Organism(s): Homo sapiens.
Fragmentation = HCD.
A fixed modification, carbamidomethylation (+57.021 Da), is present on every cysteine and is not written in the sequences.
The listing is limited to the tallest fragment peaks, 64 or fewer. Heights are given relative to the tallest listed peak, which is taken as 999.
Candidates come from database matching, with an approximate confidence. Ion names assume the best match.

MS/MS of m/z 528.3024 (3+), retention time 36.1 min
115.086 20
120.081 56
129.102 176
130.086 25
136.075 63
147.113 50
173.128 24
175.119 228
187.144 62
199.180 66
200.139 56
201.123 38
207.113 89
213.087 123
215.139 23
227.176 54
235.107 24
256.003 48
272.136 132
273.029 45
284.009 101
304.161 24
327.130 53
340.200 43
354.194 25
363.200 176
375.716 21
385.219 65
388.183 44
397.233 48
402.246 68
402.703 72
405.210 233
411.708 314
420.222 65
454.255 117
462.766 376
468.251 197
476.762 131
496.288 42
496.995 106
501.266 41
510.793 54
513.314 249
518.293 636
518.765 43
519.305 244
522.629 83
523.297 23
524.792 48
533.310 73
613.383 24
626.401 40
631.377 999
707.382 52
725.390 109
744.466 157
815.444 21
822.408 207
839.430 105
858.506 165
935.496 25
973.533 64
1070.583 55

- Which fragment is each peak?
  y1 175.119 | internal-IT-28 187.144 | internal-IL-28 199.180 | internal-PD 213.087 | internal-IT 215.139 | internal-IL 227.176 | b2 272.136 | y2 304.161 | internal-PDN 327.130 | b6-18^2+ 354.194 | b6^2+ 363.200 | b3 385.219 | y3-17 388.183 | y3 405.210 | b7-17^2+ 411.708 | b7^2+ 420.222 | b8-17^2+ 468.251 | b8^2+ 476.762 | b4-17 496.288 | y4-17 501.266 | b4 513.314 | y4 518.293 | precursor-17^3+ 522.629 | b9-17^2+ 524.792 | b9^2+ 533.310 | y5 631.377 | b6-18 707.382 | b6 725.390 | y6 744.466 | b7-17 822.408 | b7 839.430 | y7 858.506 | b8-17 935.496 | y8 973.533 | y9 1070.583

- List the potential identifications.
  RDLKPDNILITER
Confidence: 0.99
Lower-ranked matches: none found

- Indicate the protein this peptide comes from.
  Serine/threonine-protein kinase 35 (STK35, Q8TDR2), residues 359 to 371.

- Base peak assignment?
  mz=631.377; ion=y5; description=the last 5 residues (LITER), charge 1+

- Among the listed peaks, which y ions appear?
  y1, y2, y3, y4, y5, y6, y7, y8 and y9.

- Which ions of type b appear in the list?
  b2, b3, b4, b6, b7, b8 and b9.